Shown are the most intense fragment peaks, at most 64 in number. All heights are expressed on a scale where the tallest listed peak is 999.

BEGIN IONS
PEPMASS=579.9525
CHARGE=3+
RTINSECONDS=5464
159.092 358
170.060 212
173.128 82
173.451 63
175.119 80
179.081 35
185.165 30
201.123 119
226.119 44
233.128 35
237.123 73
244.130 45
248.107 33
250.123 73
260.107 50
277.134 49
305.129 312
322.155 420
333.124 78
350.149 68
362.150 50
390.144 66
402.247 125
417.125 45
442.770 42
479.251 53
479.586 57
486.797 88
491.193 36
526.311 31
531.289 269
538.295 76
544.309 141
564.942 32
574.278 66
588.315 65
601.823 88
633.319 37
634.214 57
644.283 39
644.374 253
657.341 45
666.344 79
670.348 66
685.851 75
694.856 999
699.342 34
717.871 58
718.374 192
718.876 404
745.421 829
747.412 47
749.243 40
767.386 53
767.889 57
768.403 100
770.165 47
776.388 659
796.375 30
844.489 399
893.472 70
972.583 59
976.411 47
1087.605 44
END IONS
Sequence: WYGEDDKVTLENIR (confidence 99%)
PTMs: none; Molecular formula: C77H116N20O26; Precursor error: -0.7 ppm; Intensity explained: 66%; Bonds covered: 12 of 13
Fragment assignments: {"Imm-W": 159.092, "int VT-CO": 173.128, "y1": 175.119, "int VT": 201.123, "int DK": 244.130, "a2": 322.155, "b2": 350.149, "y3": 402.247, "int GEDD": 417.125, "y8^2+": 486.797, "y4": 531.289, "y9^2+": 544.309, "prec-NH3^3+": 574.278, "y10^2+": 601.823, "y5": 644.374, "y11-H2O^2+": 657.341, "y11^2+": 666.344, "y12-H2O^2+": 685.851, "y12^2+": 694.856, "y6": 745.421, "y13-H2O^2+": 767.386, "y13-H2O^2+ isotope": 767.889, "y13^2+": 776.388, "y7": 844.489, "y8": 972.583, "b8-NH3": 976.411, "y9": 1087.605}

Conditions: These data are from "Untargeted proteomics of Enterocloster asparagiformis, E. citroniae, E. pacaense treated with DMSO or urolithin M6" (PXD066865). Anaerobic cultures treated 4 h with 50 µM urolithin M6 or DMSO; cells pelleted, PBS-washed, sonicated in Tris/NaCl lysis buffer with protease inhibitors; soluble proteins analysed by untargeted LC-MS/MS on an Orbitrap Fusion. Sample details: material: cell lysate; treatment: vehicle (DMSO); time: 4 h. The protease here was trypsin. Instrument | Orbitrap Fusion.